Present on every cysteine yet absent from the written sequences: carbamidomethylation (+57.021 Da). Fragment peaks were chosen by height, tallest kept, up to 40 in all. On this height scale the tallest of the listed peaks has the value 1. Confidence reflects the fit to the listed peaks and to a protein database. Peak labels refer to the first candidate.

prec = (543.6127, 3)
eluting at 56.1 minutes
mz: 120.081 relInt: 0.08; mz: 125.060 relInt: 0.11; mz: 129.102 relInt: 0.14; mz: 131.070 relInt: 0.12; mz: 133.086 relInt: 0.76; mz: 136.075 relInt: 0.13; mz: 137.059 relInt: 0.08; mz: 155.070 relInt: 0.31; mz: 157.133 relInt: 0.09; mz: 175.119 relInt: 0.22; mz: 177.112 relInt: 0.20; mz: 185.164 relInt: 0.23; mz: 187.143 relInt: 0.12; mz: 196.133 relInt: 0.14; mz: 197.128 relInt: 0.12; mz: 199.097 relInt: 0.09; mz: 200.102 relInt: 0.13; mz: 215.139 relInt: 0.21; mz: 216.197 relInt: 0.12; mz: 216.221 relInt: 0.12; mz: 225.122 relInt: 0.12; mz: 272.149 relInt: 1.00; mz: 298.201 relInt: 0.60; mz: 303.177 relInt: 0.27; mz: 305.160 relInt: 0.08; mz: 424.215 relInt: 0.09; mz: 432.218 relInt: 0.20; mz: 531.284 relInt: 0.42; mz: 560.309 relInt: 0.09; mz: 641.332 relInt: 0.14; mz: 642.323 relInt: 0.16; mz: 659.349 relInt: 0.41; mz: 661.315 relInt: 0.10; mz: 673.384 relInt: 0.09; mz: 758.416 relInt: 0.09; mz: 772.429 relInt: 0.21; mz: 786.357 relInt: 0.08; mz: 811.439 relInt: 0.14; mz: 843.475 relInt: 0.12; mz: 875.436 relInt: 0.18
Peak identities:
y1: 175.119
a2: 215.139
b2-H2O: 225.122
y2: 303.177
b4-H2O: 424.215
y3: 432.218
y4: 531.284
y5-H2O: 641.332
y5-NH3: 642.323
y5: 659.349
y6: 772.429
b7: 786.357
y7: 843.475
Sequences that fit:
- ELAQSQEALQVEQR: 99%
Formula: C67H113N21O26; Bond coverage: 7 of 13; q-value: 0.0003; Protein: B-cell differentiation antigen CD72 (CD72, P21854); Position in protein: 163-176; Taxon: Homo sapiens; Measured neutral mass: 1627.816 Da; Residues the ladder does not order: E1-E7

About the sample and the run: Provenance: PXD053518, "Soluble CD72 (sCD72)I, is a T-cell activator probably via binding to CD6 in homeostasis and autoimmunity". organism=Homo sapiens. Sample details: material: activated CD4+ T cells; clinical group: healthy; extract: anti-V5 immunoprecipitation, in-gel tryptic digest. The peptides result from digestion with trypsin. Instrument and fragmentation method: Q Exactive HF, HCD.